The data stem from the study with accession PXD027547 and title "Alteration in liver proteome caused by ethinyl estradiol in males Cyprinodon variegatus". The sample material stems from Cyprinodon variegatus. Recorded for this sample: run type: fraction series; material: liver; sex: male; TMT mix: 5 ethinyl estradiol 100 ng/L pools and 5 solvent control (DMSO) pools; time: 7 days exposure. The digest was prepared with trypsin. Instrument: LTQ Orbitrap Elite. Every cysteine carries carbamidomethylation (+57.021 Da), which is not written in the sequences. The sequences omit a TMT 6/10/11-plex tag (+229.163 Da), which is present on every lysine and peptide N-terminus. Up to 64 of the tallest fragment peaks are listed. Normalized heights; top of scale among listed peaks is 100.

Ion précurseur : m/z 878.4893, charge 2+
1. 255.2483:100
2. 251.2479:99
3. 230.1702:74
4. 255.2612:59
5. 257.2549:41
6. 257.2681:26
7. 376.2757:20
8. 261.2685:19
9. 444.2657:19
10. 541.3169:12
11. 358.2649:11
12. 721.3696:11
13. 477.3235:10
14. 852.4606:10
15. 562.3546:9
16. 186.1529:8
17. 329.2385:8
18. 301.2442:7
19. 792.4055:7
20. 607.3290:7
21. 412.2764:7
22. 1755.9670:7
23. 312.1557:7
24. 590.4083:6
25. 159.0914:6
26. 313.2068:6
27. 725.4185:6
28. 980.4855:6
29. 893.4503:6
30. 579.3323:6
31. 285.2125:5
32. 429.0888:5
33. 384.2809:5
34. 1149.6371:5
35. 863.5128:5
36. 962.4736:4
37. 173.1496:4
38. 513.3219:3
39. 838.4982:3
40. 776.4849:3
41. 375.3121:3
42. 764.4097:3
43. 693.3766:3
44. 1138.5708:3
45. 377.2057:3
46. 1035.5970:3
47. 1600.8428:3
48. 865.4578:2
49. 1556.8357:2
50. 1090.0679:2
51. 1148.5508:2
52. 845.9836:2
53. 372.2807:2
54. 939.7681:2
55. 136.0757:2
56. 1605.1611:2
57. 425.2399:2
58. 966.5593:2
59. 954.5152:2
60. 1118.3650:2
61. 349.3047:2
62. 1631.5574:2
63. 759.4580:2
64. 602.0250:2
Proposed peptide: VDYNATSWLTK
How sure: 0.99
Alternative assignments: -
Mods: only the fixed ones
Molecular formula: C75[13C]8H128N16[15N]2O23
Calculated monoisotopic mass: 1754.9609 Da
Precursor error: +1.8 ppm
Intensity explained: 34%
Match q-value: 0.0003
Protein match: Myosin, heavy chain 11a, smooth muscle (A0A3Q2CT38)
Species: Cyprinodon variegatus
Observed mass: 1754.964 Da
Fragment assignments: 230.1702 -> intact tag, 376.2757 -> y1, 444.2657 -> b2, 358.2649 -> y1-H2O, 721.3696 -> b4, 477.3235 -> y2, 329.2385 -> b1, 301.2442 -> a1, 792.4055 -> b5, 607.3290 -> b3, 1755.9670 -> prec, 590.4083 -> y3, 159.0914 -> W immonium, 980.4855 -> b7, 893.4503 -> b6, 579.3323 -> a3, 1149.6371 -> y8, 863.5128 -> y5, 962.4736 -> b7-H2O, 776.4849 -> y4, 764.4097 -> a5, 693.3766 -> a4, 1035.5970 -> y7, 865.4578 -> a6, 1148.5508 -> b8-H2O, 136.0757 -> Y immonium, 759.4580 -> y4-NH3